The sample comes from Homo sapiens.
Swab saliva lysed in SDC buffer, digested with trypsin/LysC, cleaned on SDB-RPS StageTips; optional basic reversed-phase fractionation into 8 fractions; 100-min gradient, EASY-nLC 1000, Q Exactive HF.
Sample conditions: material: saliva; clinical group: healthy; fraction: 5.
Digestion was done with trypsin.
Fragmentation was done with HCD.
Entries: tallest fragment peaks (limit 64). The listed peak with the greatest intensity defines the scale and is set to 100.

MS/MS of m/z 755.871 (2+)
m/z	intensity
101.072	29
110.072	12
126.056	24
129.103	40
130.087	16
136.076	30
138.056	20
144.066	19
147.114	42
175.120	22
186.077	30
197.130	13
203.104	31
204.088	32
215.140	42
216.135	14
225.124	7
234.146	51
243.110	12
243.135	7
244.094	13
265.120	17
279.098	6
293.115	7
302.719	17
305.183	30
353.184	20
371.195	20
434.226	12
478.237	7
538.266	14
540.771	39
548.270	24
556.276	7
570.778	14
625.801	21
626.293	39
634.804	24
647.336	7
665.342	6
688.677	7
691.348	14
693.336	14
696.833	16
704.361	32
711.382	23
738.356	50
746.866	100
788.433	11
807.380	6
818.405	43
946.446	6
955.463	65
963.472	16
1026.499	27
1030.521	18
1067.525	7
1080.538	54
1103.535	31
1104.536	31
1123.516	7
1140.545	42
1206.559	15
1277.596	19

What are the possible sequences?
ELQNAHNGVNQ[Deamidated]ASK, probability 98%

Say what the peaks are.
prec-H2O(2+) 746.866
y9 955.463
y2 234.146
y8 818.405
y1 147.114
a2 215.140
y11 1140.545
y1-H2O 129.103
y12-NH3(2+) 626.293
y7 704.361
y3 305.183
immonium Q 101.072
y10 1026.499
y12(2+) 634.804
y5 548.270
y12-H2O(2+) 625.801
b3 371.195
b3-H2O 353.184
b12 1277.596
b9 963.472
y1-NH3 130.087
b11 1206.559
y2-H2O 216.135
b5-H2O 538.266
y11(2+) 570.778
y13(2+) 691.348
b6 693.336
NQ[Deamidated] internal 244.094
immonium H 110.072
y4 434.226
QN internal 243.110
y9(2+) 478.237
b2 243.135
b2-H2O 225.124
b5 556.276
y6 647.336
y11-NH3 1123.516
b9-NH3 946.446
b7 807.380
a6 665.342

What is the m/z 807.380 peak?
m/z 807.380 = b7; the first 7 residues (ELQNAHN), charge 1+.

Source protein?
Suprabasin (SBSN, Q6UWP8), residues 526 to 539.

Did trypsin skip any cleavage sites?
None.